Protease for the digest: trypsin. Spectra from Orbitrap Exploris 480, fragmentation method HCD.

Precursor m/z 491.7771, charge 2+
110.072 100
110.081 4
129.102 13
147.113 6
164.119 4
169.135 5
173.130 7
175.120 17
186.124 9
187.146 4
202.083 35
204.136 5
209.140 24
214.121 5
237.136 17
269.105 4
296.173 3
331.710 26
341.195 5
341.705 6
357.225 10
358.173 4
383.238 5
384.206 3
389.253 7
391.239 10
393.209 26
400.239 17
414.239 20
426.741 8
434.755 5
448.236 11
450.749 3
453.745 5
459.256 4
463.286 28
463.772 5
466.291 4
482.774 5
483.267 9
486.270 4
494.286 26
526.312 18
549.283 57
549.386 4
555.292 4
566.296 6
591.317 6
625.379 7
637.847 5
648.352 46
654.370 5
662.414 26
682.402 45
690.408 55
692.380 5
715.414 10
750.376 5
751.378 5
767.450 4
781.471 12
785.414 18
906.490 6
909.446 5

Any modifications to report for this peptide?
None to report.

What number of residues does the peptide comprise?
Residues: 9.

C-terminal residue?
The residue is arginine (R).

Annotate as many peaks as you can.
  175.12 y1 +R
  389.25 y3 +TL
  526.31 y4 +H
  625.38 y5 +V
  682.40 y6 +G
  341.71 y6(2+)
  781.47 y7 +V
  391.24 y7(2+)
  202.08 b2 +SN
  358.17 b4 +VG
  482.77 precursor-H2O(2+)
  483.27 precursor-NH3(2+)
  110.07 immonium H

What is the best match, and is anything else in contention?
SNVGVHTLR - 99%

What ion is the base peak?
Peak m/z 110.072 -> immonium H: the immonium ion of histidine.

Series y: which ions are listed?
y1, y3, y4, y5, y6 and y7.